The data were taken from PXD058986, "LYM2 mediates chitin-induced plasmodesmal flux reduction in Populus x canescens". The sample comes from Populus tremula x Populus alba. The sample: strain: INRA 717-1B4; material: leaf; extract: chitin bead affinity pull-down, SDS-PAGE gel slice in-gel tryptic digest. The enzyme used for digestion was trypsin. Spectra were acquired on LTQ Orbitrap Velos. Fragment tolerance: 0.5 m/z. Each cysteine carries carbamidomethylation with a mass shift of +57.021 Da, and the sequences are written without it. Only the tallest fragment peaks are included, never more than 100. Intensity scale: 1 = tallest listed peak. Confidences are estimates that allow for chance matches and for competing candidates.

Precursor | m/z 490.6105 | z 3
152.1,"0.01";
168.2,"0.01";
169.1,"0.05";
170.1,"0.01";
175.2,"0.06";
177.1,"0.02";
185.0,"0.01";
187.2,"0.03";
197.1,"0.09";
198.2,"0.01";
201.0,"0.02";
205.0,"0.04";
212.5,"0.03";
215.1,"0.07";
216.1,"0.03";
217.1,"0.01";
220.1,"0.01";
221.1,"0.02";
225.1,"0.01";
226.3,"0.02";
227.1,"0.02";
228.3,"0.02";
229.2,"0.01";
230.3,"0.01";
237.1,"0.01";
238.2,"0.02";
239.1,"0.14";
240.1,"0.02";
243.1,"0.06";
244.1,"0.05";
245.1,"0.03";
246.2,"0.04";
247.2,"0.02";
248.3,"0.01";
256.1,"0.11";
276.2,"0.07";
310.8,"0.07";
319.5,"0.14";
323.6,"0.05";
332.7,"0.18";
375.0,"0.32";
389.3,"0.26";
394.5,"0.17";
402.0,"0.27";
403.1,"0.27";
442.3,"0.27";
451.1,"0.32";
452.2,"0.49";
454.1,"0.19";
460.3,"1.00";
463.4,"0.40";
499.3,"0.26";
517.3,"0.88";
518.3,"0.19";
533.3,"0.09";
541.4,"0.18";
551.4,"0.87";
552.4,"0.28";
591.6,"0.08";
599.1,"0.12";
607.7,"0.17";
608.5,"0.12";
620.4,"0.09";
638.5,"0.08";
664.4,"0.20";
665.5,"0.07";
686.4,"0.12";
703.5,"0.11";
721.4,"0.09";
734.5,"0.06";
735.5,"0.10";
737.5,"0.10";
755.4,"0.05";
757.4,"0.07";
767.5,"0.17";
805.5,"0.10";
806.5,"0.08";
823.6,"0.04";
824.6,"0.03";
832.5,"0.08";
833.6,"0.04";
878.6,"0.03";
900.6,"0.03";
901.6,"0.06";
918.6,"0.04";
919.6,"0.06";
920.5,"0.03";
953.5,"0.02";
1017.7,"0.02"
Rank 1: VRPVVSQ[Ammonia-loss]GFGATIR
Reliability: fairly confident, 90%
PTMs: ammonia loss on Q7 | Calculated monoisotopic mass: 1468.8150 Da | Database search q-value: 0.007 | Measured neutral mass: 1468.810 Da | Order taken from the database: P3-V5, T12-I13
Ion assignments:
- 175.2: y1
- 239.1: b2-NH3
- 256.1: b2
- 332.7: y6 2+
- 375.0: b7 2+
- 389.3: y3
- 442.3: y4-H2O
- 460.3: y4
- 499.3: y5-H2O
- 517.3: y5
- 518.3: y5 isotope
- 533.3: b5-H2O
- 541.4: b11 2+
- 551.4: b5
- 552.4: b5 isotope
- 607.7: y12 2+
- 620.4: b6-H2O
- 638.5: b6
- 664.4: y6
- 665.5: y6 isotope
- 686.4: y13 2+
- 721.4: y7
- 832.5: y8
- 833.6: y8 isotope
- 919.6: y9
- 920.5: y9 isotope